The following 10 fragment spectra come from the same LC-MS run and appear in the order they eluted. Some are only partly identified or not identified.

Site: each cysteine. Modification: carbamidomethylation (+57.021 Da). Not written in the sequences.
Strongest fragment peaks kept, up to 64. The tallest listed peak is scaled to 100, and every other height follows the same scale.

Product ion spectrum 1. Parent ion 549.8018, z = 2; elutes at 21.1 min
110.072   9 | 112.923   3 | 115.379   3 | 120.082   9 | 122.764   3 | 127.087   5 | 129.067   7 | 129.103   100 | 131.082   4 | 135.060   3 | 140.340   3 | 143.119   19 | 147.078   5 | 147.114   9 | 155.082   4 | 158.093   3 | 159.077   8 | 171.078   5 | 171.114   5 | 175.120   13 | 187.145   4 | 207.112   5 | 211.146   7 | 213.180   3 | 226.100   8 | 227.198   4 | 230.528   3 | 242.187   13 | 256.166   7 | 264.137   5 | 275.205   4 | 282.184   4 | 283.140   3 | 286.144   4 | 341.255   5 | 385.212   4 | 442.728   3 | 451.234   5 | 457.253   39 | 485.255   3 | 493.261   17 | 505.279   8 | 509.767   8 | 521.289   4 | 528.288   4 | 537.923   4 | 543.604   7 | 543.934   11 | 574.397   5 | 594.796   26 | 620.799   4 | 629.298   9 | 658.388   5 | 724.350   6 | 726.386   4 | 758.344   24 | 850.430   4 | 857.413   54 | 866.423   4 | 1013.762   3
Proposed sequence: IKVEGDPNAR 0.95
PTMs: none | Calculated mass: 1097.5829 Da | Backbone bonds with an ion: 6 of 9 | Order not fixed by the main ion series: G5-D6, P7-A9
Assigned peaks:
* 158.093 = y1-NH3
* 175.120 = y1
* 242.187 = b2
* 283.140 = internal PNA
* 341.255 = b3
* 457.253 = y4
* 493.261 = y9^2
* 629.298 = y6
* 758.344 = y7
* 857.413 = y8

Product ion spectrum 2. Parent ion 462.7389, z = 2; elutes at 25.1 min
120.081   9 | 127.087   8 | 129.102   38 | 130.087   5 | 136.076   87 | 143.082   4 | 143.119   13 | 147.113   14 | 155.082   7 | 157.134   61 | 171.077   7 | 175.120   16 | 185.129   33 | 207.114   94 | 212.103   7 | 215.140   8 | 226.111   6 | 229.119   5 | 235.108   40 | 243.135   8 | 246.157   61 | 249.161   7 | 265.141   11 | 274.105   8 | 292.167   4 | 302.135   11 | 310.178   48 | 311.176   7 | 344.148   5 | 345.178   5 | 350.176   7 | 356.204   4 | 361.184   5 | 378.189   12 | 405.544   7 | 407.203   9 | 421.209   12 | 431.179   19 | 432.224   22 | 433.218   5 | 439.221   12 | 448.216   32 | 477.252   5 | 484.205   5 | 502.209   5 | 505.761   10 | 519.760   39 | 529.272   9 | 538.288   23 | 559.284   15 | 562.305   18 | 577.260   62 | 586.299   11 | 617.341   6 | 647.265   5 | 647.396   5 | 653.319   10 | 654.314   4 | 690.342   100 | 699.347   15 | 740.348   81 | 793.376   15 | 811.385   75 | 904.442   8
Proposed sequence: IASDVEYK 0.99
PTMs: none | Calculated mass: 923.4600 Da | Backbone bonds with an ion: 7 of 7 | Order not fixed by the main ion series: none
Assigned peaks:
* 129.102 = y1-H2O
* 130.087 = y1-NH3
* 136.076 = imm. Y
* 147.113 = y1
* 157.134 = a2
* 185.129 = b2
* 274.105 = internal ASD
* 292.167 = y2-H2O
* 302.135 = internal SDV
* 310.178 = y2
* 344.148 = internal DVE
* 421.209 = y3-H2O
* 431.179 = internal SDVE
* 439.221 = y3
* 538.288 = y4
* 653.319 = y5
* 740.348 = y6
* 793.376 = y7-H2O
* 811.385 = y7

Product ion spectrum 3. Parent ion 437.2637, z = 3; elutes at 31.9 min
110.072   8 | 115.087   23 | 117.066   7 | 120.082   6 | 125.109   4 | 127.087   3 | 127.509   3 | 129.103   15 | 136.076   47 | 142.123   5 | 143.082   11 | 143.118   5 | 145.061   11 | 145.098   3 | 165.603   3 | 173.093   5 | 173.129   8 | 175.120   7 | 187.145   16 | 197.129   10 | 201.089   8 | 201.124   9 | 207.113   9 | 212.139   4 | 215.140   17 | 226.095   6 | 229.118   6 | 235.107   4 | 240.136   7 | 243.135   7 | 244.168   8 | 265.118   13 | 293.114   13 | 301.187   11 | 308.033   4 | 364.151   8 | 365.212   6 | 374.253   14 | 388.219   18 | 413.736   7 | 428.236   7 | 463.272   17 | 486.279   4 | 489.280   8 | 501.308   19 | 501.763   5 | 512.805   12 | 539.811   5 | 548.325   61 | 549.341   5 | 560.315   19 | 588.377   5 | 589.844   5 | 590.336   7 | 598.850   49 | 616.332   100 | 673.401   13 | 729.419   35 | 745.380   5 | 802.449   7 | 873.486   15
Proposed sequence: LTAVVSHALSRR 0.95
PTMs: none | Calculated mass: 1308.7626 Da | Backbone bonds with an ion: 6 of 11 | Order not fixed by the main ion series: S6-R11
Assigned peaks:
* 110.072 = imm. H
* 175.120 = y1
* 187.145 = a2
* 197.129 = b2-H2O
* 215.140 = b2
* 413.736 = y7^2
* 463.272 = y8^2
* 512.805 = y9^2
* 539.811 = y10-NH3^2
* 548.325 = y10^2
* 589.844 = y11-H2O^2
* 590.336 = y11-NH3^2
* 598.850 = y11^2
Looks chimeric with: AAYEAELADARK, 3+, precursor 436.56. Ions: b2 143.082, y3 374.253, y4 489.280, y5 560.315, y6 673.401, y7 802.449, y8 873.486

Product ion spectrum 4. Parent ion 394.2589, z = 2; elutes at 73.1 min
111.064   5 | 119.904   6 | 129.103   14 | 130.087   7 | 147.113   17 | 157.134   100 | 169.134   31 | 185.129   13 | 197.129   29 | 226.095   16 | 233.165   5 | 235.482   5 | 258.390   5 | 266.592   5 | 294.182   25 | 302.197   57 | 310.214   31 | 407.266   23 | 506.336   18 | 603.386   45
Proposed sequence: ALPVLFK 0.95
PTMs: none | Calculated mass: 786.5004 Da | Backbone bonds with an ion: 5 of 6 | Order not fixed by the main ion series: A1-L2
Assigned peaks:
* 129.103 = y1-H2O
* 130.087 = y1-NH3
* 147.113 = y1
* 157.134 = a2
* 169.134 = internal PV-CO
* 185.129 = b2
* 197.129 = internal PV
* 294.182 = y2
* 302.197 = y5^2
* 310.214 = internal LPV
* 407.266 = y3
* 506.336 = y4
* 603.386 = y5

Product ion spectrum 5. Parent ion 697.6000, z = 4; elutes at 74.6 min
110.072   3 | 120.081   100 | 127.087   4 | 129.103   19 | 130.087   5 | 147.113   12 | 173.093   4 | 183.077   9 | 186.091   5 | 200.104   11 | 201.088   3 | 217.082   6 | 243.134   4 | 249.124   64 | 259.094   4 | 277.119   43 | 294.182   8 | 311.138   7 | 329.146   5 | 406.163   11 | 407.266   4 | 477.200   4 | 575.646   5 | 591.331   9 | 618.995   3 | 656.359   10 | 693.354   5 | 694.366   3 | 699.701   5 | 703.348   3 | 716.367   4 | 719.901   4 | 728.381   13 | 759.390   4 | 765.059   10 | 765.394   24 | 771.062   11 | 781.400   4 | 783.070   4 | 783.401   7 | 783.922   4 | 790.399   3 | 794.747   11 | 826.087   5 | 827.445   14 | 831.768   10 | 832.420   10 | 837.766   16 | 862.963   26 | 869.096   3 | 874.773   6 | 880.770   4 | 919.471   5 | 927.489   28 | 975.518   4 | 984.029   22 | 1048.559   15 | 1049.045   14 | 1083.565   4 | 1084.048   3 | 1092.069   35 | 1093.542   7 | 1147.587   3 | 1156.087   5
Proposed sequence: FEEAQSELEASQKETRSLSTELFK 0.98
PTMs: none | Calculated mass: 2786.3610 Da | Backbone bonds with an ion: 16 of 23 | Order not fixed by the main ion series: K13-E14, T15-E21
Assigned peaks:
* 120.081 = imm. F
* 129.103 = y1-H2O
* 130.087 = y1-NH3
* 147.113 = y1
* 173.093 = internal EA-CO
* 183.077 = internal EA-H2O
* 200.104 = internal AQ
* 201.088 = internal EA
* 217.082 = internal SE
* 243.134 = internal EL
* 249.124 = a2
* 259.094 = internal EE
* 277.119 = b2
* 294.182 = y2
* 311.138 = internal EAQ-H2O
* 329.146 = internal EAQ
* 406.163 = b3
* 407.266 = y3
* 477.200 = b4
* 575.646 = y15^3
* 591.331 = y10^2
* 656.359 = y17^3
* 719.901 = y12^2
* 728.381 = y19^3
* 771.062 = y20^3
* 783.922 = y13^2
* 794.747 = y21^3
* 827.445 = y14^2
* 837.766 = y22^3
* 862.963 = y15^2
* 880.770 = y23^3
* 927.489 = y16^2
* 975.518 = y17-NH3^2
* 984.029 = y17^2
* 1048.559 = y18^2
* 1083.565 = y19-NH3^2
* 1092.069 = y19^2
* 1147.587 = y20-NH3^2
* 1156.087 = y20^2

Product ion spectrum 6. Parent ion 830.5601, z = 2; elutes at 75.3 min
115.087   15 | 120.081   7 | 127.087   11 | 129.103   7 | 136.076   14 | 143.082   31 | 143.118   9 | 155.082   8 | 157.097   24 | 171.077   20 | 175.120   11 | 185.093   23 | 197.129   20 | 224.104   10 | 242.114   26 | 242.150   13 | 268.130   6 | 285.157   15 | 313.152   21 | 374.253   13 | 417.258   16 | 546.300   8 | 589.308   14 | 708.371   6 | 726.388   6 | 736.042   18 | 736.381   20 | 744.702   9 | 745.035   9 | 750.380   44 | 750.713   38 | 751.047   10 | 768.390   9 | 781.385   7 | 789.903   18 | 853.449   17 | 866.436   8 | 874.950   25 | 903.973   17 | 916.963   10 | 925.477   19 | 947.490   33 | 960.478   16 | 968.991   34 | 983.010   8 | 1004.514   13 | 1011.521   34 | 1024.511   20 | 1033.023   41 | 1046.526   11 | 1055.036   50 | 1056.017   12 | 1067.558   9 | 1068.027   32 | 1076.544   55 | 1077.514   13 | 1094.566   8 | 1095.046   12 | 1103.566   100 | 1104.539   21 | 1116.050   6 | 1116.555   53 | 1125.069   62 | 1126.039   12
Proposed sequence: no reliable match

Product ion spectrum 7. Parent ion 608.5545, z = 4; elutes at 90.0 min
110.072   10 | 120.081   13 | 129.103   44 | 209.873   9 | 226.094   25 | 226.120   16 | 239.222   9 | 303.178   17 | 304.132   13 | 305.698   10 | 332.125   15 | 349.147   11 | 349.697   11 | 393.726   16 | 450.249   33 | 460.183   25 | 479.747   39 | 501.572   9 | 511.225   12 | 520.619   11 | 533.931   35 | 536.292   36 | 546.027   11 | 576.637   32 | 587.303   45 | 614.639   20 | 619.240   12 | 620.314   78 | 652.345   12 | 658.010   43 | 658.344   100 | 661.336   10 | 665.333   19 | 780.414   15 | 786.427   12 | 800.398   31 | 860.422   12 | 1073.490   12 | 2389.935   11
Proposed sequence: none found

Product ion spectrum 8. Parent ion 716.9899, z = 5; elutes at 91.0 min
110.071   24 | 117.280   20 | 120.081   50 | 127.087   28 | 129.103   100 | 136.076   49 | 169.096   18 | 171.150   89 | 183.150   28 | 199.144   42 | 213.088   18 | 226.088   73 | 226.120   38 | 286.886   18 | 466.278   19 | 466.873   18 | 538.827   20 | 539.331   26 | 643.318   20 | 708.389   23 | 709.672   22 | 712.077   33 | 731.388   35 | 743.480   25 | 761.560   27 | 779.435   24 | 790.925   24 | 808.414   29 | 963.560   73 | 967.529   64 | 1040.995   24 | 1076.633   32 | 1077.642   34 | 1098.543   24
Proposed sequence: VVDTTRSSISLSWSKPAYDGGSPIIGYLVEVKR 0.60
Assigned peaks:
* 136.076 = imm. Y
* 171.150 = a2
* 199.144 = b2
* 538.827 = y9^2
* 539.331 = y9^2 iso1
* 743.480 = y6
* 963.560 = y8
* 967.529 = y18^2
* 1076.633 = y9
* 1077.642 = y9 iso1

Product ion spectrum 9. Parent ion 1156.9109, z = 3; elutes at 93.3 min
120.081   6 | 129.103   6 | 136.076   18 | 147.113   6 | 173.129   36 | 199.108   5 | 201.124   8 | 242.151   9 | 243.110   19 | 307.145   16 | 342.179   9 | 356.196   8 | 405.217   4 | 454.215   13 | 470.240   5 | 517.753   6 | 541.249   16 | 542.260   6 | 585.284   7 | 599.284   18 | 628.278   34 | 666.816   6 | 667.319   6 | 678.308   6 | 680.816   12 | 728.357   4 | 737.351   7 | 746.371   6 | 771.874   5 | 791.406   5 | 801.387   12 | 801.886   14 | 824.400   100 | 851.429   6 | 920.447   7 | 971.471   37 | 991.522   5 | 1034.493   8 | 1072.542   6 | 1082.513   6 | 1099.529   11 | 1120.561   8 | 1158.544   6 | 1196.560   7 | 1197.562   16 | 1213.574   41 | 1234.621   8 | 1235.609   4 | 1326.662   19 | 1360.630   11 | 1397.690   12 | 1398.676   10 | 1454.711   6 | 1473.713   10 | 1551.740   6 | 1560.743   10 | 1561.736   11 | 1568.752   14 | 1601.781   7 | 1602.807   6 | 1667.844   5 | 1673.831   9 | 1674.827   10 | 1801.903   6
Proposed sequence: SIPTVNEHLENYYLQVNQINQFPVSSFCK 0.99
PTMs: only the fixed ones | Calculated mass: 3467.6820 Da | Backbone bonds with an ion: 20 of 28 | Order not fixed by the main ion series: S1-I2, P3-L9, P23-V24
Assigned peaks:
* 120.081 = imm. F
* 129.103 = y1-H2O
* 136.076 = imm. Y
* 147.113 = y1
* 173.129 = a2
* 199.108 = internal PT
* 201.124 = b2
* 242.151 = internal LQ
* 243.110 = internal NQ
* 307.145 = y2
* 342.179 = internal QVN
* 356.196 = internal NQI
* 405.217 = internal YLQ
* 454.215 = y3
* 470.240 = internal QVNQ
* 541.249 = y4
* 628.278 = y5
* 771.874 = b13-H2O^2
* 824.400 = y7
* 971.471 = y8
* 991.522 = b9
* 1082.513 = y9-NH3
* 1099.529 = y9
* 1120.561 = b10
* 1196.560 = y10-NH3
* 1213.574 = y10
* 1234.621 = b11
* 1326.662 = y11
* 1397.690 = b12
* 1454.711 = y12
* 1551.740 = y13-NH3
* 1560.743 = b13
* 1561.736 = b13 iso1
* 1568.752 = y13
* 1667.844 = y14
* 1673.831 = b14
* 1674.827 = b14 iso1
* 1801.903 = b15

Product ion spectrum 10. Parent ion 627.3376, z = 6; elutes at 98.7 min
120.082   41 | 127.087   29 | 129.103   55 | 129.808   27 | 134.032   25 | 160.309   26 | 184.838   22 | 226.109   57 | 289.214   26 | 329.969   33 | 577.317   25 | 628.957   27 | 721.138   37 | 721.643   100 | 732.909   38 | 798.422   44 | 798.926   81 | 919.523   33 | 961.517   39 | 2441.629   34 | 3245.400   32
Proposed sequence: unassigned

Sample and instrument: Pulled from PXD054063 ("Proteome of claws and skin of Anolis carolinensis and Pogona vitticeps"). The study's record names Anolis carolinensis and Pogona vitticeps. The study tests whether genes linked to claws (hair keratin homologs and epidermal differentiation complex genes EDYM1 and EDCCs) are expressed as proteins in lizard claws. Claws or claw-bearing toes and skin of the green anole and bearded dragon were compared by shotgun proteomics. Recorded for this sample: material: back skin. Digestion: trypsin. Mass spectrometer: Orbitrap Exploris 480. Fragmentation method: HCD.